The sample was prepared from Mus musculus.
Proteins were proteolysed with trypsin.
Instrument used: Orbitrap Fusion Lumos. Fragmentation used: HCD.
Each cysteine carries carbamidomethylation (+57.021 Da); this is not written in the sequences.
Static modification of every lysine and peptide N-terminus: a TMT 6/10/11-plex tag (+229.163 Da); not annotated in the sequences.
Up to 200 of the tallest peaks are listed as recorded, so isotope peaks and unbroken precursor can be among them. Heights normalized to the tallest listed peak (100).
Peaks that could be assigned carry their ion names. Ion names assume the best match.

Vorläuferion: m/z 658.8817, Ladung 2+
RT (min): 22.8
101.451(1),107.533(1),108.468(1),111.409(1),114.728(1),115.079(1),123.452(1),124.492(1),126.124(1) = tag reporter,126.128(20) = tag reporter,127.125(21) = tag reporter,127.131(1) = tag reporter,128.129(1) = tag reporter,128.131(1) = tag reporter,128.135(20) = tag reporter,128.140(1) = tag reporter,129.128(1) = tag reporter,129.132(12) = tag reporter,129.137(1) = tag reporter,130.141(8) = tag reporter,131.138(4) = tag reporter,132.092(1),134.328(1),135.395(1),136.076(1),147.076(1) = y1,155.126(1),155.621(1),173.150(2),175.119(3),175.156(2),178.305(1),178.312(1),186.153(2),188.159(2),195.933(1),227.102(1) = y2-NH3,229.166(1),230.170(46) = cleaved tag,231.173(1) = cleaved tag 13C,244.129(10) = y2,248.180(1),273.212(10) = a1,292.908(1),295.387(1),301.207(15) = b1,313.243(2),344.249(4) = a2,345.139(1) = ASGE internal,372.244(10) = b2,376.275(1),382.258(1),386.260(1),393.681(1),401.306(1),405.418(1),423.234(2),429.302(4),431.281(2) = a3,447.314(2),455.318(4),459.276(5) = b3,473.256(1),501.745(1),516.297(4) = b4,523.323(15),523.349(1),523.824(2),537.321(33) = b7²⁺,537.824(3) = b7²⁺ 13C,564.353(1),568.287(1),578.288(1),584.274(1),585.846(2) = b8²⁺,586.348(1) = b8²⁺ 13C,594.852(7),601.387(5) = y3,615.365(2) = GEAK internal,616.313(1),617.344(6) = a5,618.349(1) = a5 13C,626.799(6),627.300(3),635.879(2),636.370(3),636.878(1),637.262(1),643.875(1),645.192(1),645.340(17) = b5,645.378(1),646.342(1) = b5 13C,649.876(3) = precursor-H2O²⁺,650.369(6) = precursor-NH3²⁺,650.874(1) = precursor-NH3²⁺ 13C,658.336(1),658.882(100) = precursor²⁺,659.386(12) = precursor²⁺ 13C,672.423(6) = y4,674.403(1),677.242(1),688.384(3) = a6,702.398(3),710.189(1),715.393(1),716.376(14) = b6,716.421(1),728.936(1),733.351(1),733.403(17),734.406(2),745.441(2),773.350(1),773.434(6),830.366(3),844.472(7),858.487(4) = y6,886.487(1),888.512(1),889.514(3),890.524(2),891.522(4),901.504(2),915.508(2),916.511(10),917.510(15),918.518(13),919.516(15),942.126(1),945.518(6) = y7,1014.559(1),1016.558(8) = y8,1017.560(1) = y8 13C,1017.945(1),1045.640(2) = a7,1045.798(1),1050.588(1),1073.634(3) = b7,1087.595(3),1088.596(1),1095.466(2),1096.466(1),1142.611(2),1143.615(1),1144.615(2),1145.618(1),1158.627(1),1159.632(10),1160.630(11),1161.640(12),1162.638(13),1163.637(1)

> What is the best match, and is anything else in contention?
{"AASGEAKPQ": "near certain, 99%"}